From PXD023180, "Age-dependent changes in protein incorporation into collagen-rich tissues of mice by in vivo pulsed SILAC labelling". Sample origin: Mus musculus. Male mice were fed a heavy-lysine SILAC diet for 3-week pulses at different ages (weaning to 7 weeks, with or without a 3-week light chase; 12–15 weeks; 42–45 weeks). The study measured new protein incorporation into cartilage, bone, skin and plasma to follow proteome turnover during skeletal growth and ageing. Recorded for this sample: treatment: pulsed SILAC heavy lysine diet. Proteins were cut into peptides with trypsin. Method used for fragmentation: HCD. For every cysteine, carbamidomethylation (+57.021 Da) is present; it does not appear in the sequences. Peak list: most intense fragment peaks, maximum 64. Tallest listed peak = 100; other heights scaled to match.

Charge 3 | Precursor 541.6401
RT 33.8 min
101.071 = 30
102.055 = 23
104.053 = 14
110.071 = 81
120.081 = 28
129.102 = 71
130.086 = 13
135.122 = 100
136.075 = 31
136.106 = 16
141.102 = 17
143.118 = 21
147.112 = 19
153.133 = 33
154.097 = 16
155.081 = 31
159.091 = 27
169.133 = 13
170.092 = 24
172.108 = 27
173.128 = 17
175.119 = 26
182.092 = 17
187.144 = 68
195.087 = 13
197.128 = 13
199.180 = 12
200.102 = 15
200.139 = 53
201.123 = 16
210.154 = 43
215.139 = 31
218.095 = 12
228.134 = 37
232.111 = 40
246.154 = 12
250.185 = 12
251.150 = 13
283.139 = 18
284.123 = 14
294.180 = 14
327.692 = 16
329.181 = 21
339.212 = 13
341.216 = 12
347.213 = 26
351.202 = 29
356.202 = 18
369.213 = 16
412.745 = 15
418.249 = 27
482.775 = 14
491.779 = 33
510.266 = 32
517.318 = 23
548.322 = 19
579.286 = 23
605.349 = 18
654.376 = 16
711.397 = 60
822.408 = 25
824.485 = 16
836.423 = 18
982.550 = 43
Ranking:
* QATINIGTIGHVAHGK(+6) (prob. 99%)
Modified residues: a heavy SILAC label on K16; Molecular formula: C64[13C]6H117N23O21; Theoretical neutral mass: 1621.8996 Da; Intensity explained: 60%; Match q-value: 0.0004; Observed mass: 1621.898 Da
Explained peaks:
101.071 a(1)
110.071 Imm-H
135.122 y(1)-H2O
136.106 y(1)-NH3
153.133 y(1)
172.108 a(2)
182.092 b(2)-H2O
187.144 int TI-CO
195.087 int GH
197.128 int TI-H2O
200.102 b(2)
200.139 int IN-CO
210.154 y(2)
215.139 int TI
228.134 int IN
283.139 b(3)-H2O
284.123 b(3)-NH3
327.692 y(6)++
329.181 int TIN
341.216 int INI
347.213 y(3)
356.202 y(7)++
412.745 y(8)++
418.249 y(4)
482.775 y(10)-H2O++
491.779 y(10)++
510.266 b(5)-H2O
517.318 y(5)
548.322 y(11)++
654.376 y(6)
711.397 y(7)
824.485 y(8)
982.550 y(10)